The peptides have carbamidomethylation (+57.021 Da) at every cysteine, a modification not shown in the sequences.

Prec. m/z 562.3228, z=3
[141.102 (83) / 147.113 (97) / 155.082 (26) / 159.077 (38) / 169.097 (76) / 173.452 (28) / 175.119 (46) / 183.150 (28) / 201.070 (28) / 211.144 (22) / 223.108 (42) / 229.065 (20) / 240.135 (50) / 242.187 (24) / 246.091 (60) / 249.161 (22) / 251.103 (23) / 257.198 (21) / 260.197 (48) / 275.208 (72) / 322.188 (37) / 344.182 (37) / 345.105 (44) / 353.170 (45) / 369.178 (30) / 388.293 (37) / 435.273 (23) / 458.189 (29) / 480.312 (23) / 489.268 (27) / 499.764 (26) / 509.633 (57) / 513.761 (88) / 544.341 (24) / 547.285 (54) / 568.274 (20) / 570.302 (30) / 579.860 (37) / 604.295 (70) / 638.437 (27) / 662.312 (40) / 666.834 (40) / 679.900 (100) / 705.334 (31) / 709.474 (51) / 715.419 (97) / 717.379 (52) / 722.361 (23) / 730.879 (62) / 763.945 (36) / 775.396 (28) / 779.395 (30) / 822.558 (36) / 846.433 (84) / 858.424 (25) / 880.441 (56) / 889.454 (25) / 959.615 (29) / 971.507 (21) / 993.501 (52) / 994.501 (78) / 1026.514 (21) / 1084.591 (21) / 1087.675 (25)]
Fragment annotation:
147.113,y1
275.208,y2
388.293,y3
638.437,y5
709.474,y6
822.558,y7
959.615,y8
480.312,y8²⁺
1087.675,y10
544.341,y10²⁺
579.860,y11²⁺
679.900,y13²⁺
715.419,y14²⁺
763.945,y15²⁺
509.633,y15³⁺
159.077,b2
257.198,y2-H2O
240.135,int. PAA
322.188,int. AHI
369.178,int. PAAE
435.273,int. IAHI
Best candidate: GTPAAEAGAHIAHIIKK [high]
Modified residues: none
Chemical formula: C75H125N23O21
Calculated mass: 1683.9420 Da
Mass error: +2.7 ppm
Bonds covered: 12 of 16
Protein: Ethanolamine ammonia-lyase small subunit (eutC, Q8RH35)
Position in protein: 266-282
Organism: Fusobacterium nucleatum
Precursor neutral mass: 1683.947 Da
Order not fixed by the main ion series: G1-T2, A5-E6, G8-A9, H13-I14
Looks chimeric with: KFALDAVSDR, 2+, precursor 561.30. Ions: y1 175.119, y5 547.285, y6 662.312, y7 775.396, y8 846.433, y9 993.501

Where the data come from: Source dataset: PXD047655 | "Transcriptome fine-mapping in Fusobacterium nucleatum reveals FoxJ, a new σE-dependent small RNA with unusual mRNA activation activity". Species of origin: Fusobacterium nucleatum subsp. nucleatum ATCC 23726. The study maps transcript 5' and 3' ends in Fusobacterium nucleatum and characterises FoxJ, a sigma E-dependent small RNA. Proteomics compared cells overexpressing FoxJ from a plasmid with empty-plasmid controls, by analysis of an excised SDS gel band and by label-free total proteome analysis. The sample: strain: ATCC 23726; material: cells; genome: NZ_CP028109.1. Digestion protease: trypsin. Mass spectrometer: Orbitrap Fusion. Fragmentation method: HCD.